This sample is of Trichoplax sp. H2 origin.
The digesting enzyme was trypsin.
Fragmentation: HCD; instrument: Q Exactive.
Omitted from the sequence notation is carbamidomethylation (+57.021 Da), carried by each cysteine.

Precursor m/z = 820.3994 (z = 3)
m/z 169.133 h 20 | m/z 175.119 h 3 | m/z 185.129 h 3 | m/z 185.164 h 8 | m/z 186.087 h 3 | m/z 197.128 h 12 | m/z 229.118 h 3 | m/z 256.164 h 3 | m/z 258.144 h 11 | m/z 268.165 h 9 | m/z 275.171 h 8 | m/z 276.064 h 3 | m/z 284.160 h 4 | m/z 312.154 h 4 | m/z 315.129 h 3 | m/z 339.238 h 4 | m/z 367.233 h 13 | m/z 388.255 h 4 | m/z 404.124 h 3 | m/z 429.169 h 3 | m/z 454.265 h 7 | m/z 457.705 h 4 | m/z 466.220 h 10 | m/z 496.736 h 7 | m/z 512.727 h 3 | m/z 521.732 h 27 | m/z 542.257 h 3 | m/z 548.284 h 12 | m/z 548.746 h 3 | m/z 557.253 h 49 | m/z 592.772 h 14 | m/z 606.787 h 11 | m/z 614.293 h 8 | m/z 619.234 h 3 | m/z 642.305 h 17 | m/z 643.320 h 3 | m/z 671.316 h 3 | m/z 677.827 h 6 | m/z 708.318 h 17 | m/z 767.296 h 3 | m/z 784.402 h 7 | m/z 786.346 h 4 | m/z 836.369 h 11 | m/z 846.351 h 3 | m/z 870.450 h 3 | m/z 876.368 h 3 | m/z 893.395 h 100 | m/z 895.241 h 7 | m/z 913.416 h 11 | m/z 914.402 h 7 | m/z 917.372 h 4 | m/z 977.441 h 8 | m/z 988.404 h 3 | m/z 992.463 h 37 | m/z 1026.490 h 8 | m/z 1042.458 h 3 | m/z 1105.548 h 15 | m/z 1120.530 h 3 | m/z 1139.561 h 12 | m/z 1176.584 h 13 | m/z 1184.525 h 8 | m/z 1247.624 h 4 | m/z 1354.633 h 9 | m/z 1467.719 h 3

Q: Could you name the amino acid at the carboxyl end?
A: Residue: lysine (K).

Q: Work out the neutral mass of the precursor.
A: M = (m/z − 1.00728) × 3 = 2458.176 Da.

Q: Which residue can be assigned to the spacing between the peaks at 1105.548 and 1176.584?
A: Gap of 71.036 observed, consistent with residue mass 71.037 for alanine (A).

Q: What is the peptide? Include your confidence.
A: GIPVSGCLGDQQAALVGQCCLQK (0.99)

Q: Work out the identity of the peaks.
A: PV-CO internal = 169.13; AL internal = 185.13; GQ internal = 186.09; PV internal = 197.13; AAL internal = 256.16; y2-NH3 = 258.14; b3 = 268.17; y2 = 275.17; PVS internal = 284.16; a4 = 339.24; b4 = 367.23; y3 = 388.26; GDQQ internal = 429.17; b5 = 454.27; y8²⁺ = 496.74; y4 = 548.28; PVSGCL internal = 614.29; a7 = 643.32; b7 = 671.32; y5 = 708.32; b8 = 784.40; y6 = 836.37; y7-NH3 = 876.37; y7 = 893.40; y8 = 992.46; y9 = 1105.55; y10 = 1176.58; y11 = 1247.62; b14 = 1354.63; b15 = 1467.72

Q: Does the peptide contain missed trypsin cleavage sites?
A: No site was missed.

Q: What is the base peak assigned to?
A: m/z 893.395, ion y7, the last 7 residues (GQCCLQK), charge 1+.

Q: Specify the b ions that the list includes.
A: b3, b4, b5, b7, b8, b14 and b15.

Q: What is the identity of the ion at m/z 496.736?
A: m/z 496.736 = y8²⁺; the last 8 residues (VGQCCLQK), charge 2+.